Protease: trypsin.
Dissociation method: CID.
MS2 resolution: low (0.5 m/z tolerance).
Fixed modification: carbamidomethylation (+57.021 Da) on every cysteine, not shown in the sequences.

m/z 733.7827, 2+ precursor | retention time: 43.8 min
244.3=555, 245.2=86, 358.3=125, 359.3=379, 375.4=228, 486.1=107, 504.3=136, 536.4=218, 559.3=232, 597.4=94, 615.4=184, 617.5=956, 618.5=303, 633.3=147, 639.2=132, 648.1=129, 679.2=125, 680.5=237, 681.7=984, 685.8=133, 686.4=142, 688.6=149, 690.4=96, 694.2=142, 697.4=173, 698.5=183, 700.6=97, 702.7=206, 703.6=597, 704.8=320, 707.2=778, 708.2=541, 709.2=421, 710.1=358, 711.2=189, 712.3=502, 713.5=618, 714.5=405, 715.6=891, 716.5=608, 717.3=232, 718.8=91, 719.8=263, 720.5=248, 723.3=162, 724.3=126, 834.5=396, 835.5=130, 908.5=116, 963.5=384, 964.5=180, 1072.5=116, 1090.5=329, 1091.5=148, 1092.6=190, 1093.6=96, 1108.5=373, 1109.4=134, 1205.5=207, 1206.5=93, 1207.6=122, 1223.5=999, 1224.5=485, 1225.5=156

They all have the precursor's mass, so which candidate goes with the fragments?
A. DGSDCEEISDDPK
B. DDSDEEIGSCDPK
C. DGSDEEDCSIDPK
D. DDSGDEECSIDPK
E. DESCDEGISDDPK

C = DGSDEEDCSIDPK.

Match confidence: confident
Annotated peaks: y2 +PK (244.3), y3 +D (359.3), y5 +SI (559.3), y7 +DC (834.5), y8 +E (963.5), y9 +E (1092.6), y10 +D (1207.6), y11++ +S (648.1), b5 (504.3), b6 +E (633.3), b8 +DC (908.5), b10 +SI (1108.5), b11 +D (1223.5), b5-H2O (486.1), b6-H2O (615.4), b10-H2O (1090.5), b11-H2O (1205.5), y7 M+1 (835.5), y8 M+1 (964.5), b10-H2O M+1 (1091.5), y9 M+1 (1093.6), b10 M+1 (1109.4), b11-H2O M+1 (1206.5), b11 M+1 (1224.5)